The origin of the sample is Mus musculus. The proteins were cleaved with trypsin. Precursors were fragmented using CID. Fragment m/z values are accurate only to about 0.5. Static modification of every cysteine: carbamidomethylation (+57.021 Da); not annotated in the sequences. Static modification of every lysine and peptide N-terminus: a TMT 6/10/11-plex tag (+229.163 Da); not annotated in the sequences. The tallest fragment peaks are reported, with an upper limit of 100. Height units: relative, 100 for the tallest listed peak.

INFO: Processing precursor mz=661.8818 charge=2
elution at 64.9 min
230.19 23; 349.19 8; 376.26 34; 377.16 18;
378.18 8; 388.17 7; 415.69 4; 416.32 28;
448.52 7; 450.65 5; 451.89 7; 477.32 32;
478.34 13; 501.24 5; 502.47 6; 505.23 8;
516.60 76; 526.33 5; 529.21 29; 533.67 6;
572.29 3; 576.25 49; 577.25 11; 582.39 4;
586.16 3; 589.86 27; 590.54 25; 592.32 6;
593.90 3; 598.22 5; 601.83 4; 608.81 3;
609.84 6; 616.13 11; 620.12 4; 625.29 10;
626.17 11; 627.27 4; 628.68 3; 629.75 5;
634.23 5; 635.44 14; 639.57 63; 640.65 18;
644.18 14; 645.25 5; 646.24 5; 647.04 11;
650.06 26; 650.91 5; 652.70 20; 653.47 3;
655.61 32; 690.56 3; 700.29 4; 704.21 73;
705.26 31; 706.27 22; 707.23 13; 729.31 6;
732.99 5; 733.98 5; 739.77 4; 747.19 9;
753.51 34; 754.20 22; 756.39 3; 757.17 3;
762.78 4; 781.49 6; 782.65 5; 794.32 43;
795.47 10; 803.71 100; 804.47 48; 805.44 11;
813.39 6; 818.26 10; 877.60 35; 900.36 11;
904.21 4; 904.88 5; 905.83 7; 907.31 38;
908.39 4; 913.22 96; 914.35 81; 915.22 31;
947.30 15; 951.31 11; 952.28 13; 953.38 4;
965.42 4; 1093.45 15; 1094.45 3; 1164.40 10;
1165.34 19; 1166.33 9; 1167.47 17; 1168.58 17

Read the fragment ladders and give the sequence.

Precursor neutral mass is 1321.749 Da (m/z 661.8818, charge state 2+).

Starting from water plus a proton (19.018), the y series reads from the C-terminus:
y1 376.26: +357.24 = K(+229.16)
y2 505.23: +128.97 = E
y3 576.25: +71.02 = A
y5 794.32: +218.07 = tentatively A + F, or A + M(+15.99), or M + S, order unknown
y6 907.31: +112.99 = L/I
The last y ion falls 415.45 short of MH+, which corresponds to W with the terminal +229.16

b ions in order from the N-terminus, measured from a proton (1.007):
b1 416.32: +415.31 = W with the terminal +229.16
b2 529.21: +112.89 = L/I
b3 616.13: +86.92 = S
b4 747.19: +131.06 = M
b5 818.26: +71.07 = A
b6 947.30: +129.04 = E
Between the last b ion and the whole peptide (MH+ - H2O): 357.45 = K(+229.16)

The peptide matched here is WLSMAEK; its mass is calculated as 1321.747 Da. Note that the steps do not separate L from I.

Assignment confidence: 0.99
Annotated peaks: 576.25 -> y3, 794.32 -> y5, 907.31 -> y6, 376.26 -> y1, 529.21 -> b2, 416.32 -> b1, 652.70 -> precursor-H2O 2+, 947.30 -> b6, 616.13 -> b3, 577.25 -> y3 isotope, 818.26 -> b5, 795.47 -> y5 isotope, 747.19 -> b4, 505.23 -> y2, 388.17 -> a1, 729.31 -> b4-H2O, 501.24 -> a2, 598.22 -> b3-H2O, 908.39 -> y6 isotope